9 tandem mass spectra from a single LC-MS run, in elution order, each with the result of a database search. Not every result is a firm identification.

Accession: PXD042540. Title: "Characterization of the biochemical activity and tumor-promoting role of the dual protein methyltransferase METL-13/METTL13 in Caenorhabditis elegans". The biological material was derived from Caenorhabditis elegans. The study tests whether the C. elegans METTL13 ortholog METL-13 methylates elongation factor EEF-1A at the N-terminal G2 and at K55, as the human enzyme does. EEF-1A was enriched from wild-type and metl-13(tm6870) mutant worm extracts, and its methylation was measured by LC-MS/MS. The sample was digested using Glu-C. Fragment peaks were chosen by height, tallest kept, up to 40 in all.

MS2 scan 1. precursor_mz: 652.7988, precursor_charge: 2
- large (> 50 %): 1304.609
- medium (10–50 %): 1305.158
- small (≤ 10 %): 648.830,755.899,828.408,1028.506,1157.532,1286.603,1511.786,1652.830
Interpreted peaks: 828.41 = b7 | 1028.51 = b9 +AE | 1157.53 = b10 +E
Interpretation: [Acetyl]-SRKVAEDAEEE - 30%; or other - 70%

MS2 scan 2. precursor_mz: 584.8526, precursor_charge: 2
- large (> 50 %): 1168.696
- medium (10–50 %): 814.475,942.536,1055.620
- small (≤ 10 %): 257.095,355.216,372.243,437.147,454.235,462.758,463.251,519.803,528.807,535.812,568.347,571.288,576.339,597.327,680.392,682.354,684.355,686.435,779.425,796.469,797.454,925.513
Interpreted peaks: 814.48 = y7 | 942.54 = y8 +Q | 1055.62 = y9 +L | 597.33 = b5 | 797.45 = b7 +TV | 796.47 = y7-H2O | 925.51 = y8-NH3 | 462.76 = y8-H2O++ | 463.25 = y8-NH3++ | 519.80 = y9-NH3++ | 576.34 = parent-NH3++ | 1168.70 = parent
Interpretation: ILQQNTVKPK - 99%
Chemical formula: C52H93N15O15; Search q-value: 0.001; Protein match: DnaJ homolog dnj-20 (dnj-20, Q8MPX3); Protein positions: 341-350

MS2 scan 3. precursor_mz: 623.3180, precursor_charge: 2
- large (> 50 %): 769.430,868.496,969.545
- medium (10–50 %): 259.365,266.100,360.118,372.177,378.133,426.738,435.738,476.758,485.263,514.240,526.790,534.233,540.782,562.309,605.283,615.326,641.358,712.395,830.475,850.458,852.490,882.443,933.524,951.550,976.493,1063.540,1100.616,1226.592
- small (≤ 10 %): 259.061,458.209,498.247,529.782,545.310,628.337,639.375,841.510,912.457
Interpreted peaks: 534.23 = y5 | 605.28 = y6 +A | 976.49 = y10 | 641.36 = b7 | 712.40 = b8 +A | 769.43 = b9 +G | 868.50 = b10 +V | 969.55 = b11 +T | 485.26 = b11++ | 529.78 = y11-NH3++ | 476.76 = b11-NH3++ | 540.78 = b12-H2O++
Interpretation: [Acetyl]-GAVTKAAAGVTEE - 55%; or other - 45%

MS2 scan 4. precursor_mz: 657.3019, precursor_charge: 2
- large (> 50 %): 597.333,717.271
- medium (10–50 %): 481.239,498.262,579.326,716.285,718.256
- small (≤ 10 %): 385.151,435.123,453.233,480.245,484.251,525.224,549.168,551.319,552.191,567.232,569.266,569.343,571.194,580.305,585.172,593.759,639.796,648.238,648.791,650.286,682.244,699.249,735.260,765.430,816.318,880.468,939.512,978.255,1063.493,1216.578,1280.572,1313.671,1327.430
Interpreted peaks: 549.17 = y5 | 717.27 = y7 +PA | 498.26 = b4 | 597.33 = b5 +V | 765.43 = b7 +PA | 699.25 = y7-H2O | 481.24 = b4-NH3 | 579.33 = b5-H2O | 580.31 = b5-NH3 | 648.79 = parent-NH3++
Interpretation: QQQIVPANN[Deamidated]GDE - 75%; or QQQIVPAN[Deamidated]NGDE - 10%
Protein match: ATP-dependent RNA helicase cgh-1 (cgh-1, Q95YF3); Protein positions: 6-17

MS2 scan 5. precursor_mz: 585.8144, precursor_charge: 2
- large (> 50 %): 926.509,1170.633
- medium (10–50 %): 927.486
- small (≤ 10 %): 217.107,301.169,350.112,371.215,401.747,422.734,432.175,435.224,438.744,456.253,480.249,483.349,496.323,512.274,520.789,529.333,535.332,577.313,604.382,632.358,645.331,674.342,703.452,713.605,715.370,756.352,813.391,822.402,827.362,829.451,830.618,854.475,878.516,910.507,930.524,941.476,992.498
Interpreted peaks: no assignments
Interpretation: no peptide assigned

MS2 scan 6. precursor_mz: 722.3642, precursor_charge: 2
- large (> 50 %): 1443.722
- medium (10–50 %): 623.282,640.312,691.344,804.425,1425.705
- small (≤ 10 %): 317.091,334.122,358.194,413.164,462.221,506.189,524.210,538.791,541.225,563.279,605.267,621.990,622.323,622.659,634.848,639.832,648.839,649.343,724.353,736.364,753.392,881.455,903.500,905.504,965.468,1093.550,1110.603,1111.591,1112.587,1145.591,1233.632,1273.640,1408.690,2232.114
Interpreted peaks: 563.28 = y4 | 691.34 = y5 +Q | 804.43 = y6 +L | 903.50 = y7 +V | 1145.59 = y9 +NQ | 1273.64 = y10 +Q | 640.31 = b5 | 753.39 = b6 +L | 881.46 = b7 +Q | 1110.60 = b9 +TK | 648.84 = b10++ +W | 524.21 = b4-NH3 | 623.28 = b5-NH3 | 736.36 = b6-NH3 | 965.47 = b8-NH3 | 1093.55 = b9-NH3 | 639.83 = b10-H2O++ | 1443.72 = parent
Interpretation: [Acetyl]-QQNQVLQTKWE - 75%; or other - 25%

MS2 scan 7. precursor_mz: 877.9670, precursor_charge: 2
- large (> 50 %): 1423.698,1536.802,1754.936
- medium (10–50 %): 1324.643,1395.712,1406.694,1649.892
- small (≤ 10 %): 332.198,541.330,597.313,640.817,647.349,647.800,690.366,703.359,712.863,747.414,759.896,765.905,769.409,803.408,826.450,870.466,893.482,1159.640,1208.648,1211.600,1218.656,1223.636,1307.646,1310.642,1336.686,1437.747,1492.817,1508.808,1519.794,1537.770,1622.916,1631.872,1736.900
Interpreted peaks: 893.48 = b8 | 1324.64 = b12 | 1423.70 = b13 +V | 1536.80 = b14 +I | 1649.89 = b15 +L | 1537.77 = y14-NH3 | 690.37 = b6-NH3 | 1406.69 = b13-NH3 | 703.36 = b13-H2O++ | 1519.79 = b14-NH3 | 759.90 = b14-H2O++ | 1631.87 = b15-H2O | 1395.71 = a13 | 1508.81 = a14
Interpretation: ISQIHQSVTDTNVILS - 90%
Chemical formula: C75H127N21O27; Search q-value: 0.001; Protein match: Keratin, type II cytoskeletal 2 epidermal (KRT2, P35908); Protein positions: 321-336

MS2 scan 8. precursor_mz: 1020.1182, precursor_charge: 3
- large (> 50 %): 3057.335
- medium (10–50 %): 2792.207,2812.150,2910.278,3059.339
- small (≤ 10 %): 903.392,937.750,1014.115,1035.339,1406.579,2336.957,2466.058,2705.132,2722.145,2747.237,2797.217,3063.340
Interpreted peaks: no assignments
Interpretation: none found

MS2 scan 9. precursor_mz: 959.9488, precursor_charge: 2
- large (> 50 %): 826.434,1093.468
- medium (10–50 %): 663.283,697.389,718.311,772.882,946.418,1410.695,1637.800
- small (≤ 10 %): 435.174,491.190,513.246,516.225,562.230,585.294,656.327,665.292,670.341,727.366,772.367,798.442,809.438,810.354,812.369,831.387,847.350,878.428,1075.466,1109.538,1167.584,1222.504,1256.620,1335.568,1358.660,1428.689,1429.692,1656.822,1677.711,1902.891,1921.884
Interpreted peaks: 491.19 = y4 | 562.23 = y5 +A | 663.28 = y6 +T | 810.35 = y7 +F | 1093.47 = y10 +PDA | 1222.50 = y11 +E | 697.39 = b8 | 826.43 = b9 +E | 1109.54 = b12 +PDA | 1256.62 = b13 +F | 1428.69 = b15 +TA | 1656.82 = b17 +DL | 1075.47 = y10-H2O | 1410.70 = b15-H2O | 1429.69 = b15 M+1
Interpretation: AVAPSSALEPDAFTADLDE - 90%
Chemical formula: C83H127N19O33; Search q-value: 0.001